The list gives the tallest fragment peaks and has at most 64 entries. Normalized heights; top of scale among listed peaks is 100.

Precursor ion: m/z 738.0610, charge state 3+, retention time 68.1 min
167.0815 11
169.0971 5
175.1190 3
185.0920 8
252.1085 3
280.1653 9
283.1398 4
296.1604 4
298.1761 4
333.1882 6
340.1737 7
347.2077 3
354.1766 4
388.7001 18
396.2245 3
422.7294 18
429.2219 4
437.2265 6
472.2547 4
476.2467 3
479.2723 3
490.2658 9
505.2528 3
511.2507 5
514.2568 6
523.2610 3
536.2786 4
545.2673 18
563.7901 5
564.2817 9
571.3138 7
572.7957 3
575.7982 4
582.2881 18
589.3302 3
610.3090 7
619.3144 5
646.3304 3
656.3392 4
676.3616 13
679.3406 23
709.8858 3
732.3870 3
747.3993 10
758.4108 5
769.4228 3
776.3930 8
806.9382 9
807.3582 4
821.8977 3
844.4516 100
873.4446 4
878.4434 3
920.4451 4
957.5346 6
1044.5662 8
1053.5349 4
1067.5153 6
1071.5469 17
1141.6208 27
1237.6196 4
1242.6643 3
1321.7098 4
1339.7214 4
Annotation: 175.1190: y1+, 347.2077: y3+, 476.2467: y4+, 589.3302: y5+, 676.3616: y6+, 747.3993: y7+, 844.4516: y8+, 422.7294: y8++, 957.5346: y9+, 479.2723: y9++, 1044.5662: y10+, 1141.6208: y11+, 571.3138: y11++, 1242.6643: y12+, 1339.7214: y13+, 169.0971: b2+, 354.1766: b4+, 582.2881: b6+, 679.3406: b7+, 776.3930: b8+, 873.4446: b9+, 1071.5469: b11+, 1321.7098: y13-H2O+, 709.8858: y14-H2O++, 758.4108: y15-H2O++, 806.9382: y16-H2O++, 564.2817: b6-H2O+, 1053.5349: b11-H2O+, 1237.6196: b13-H2O+, 732.3870: precursor-NH3+++, 167.0815: internal PS-H2O, 185.0920: internal PS, 280.1653: internal PSL-H2O, 283.1398: internal PGQ, 296.1604: internal PPT, 298.1761: internal PSL, 396.2245: internal PGQL, 490.2658: internal PPPPT, 511.2507: internal PGQLD
Suggested sequence: APGQLDPPPPTPSLPASLETAR
Confidence in the match: high
Competing matches: PAGQLDPPPPTPSLPASLETAR, very low
Modified residues: none | Elemental formula: C98H158N26O32 | Calculated monoisotopic mass: 2211.1535 Da | Error: +3.4 ppm | Intensity explained: 74% | Bonds covered: 17 of 21 | From protein: Type I secretion outer membrane protein, TolC family (Pden_2727, A1B5L7) | Species: Paracoccus denitrificans | Observed mass: 2211.161 Da
Probably mixed in: HNLINHQSTVFLFDPDTGR (3+, m/z 737.71): 252.1085: b2+, 333.1882: y3+, 545.2673: y5+, 807.3582: y7+, 920.4451: y8+, 1067.5153: y9+

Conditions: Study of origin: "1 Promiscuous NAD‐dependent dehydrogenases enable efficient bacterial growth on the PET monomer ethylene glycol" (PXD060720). Taxonomy: Paracoccus denitrificans SD1. Experimental condition: material: cells. Digestion of the proteins employed trypsin. Fragmentation by HCD; spectra measured on Orbitrap Exploris 480.